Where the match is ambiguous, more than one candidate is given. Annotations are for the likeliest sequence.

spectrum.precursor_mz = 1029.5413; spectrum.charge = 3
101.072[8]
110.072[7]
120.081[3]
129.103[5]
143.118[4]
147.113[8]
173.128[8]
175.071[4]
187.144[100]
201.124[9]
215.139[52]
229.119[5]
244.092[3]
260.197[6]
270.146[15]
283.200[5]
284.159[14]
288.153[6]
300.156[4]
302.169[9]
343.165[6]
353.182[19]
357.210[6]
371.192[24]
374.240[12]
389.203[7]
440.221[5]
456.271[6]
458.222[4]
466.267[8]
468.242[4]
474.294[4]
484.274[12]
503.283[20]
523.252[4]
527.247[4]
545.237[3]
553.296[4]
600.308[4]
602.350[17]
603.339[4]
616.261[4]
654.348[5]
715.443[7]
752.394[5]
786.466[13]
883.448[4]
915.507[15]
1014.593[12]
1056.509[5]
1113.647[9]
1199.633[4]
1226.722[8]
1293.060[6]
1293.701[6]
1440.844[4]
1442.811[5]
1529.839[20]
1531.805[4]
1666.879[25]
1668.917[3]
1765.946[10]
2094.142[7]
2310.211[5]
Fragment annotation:
- 110.072: imm. H
- 129.103: y1-H2O
- 147.113: y1
- 173.128: int(LS-CO)
- 175.071: int(SS)
- 187.144: a2
- 201.124: int(LS)
- 215.139: b2
- 229.119: int(DL)
- 244.092: int(EN)
- 260.197: y2
- 270.146: int(LSS-H2O)
- 284.159: b3-H2O
- 288.153: int(LSS)
- 300.156: int(VEA)
- 302.169: b3
- 357.210: y3-NH3
- 371.192: b4-H2O
- 374.240: y3
- 389.203: b4
- 484.274: b5-H2O
- 503.283: y4
- 602.350: y5
- 715.443: y6
- 786.466: y7
- 915.507: y8
- 1014.593: y9
- 1113.647: y10
- 1226.722: y11
- 1442.811: y13
- 1529.839: y14
- 1666.879: y15
- 1765.946: y16
- 2094.142: y20
- 2310.211: y22
Proposed sequence: TLSSLSTSTDAASVVHSTDLVVEAIVENLK, 99%
Modified residues: none
Calculated monoisotopic mass: 3085.6031 Da
Precursor error: -0.3 ppm
Share of listed intensity explained: 76%
Backbone bonds with an ion: 20 of 29
From protein: Hydroxyacyl-coenzyme A dehydrogenase, mitochondrial (Hadh, Q9WVK7)
Location: 96-125
Species: Rattus norvegicus
Residues the ladder does not order: T1-L2, L5-S8, T9-D10, A11-V14, T18-D19

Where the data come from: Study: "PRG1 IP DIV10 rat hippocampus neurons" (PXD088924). The material is from Rattus norvegicus. The sample: material: primary hippocampal neurons, immunoprecipitate; time: 10 days in vitro. Proteins were digested with trypsin. Spectra were acquired on Q Exactive HF-X. Processing: isotope clusters collapsed and converted to charge 1; other peaks left as measured.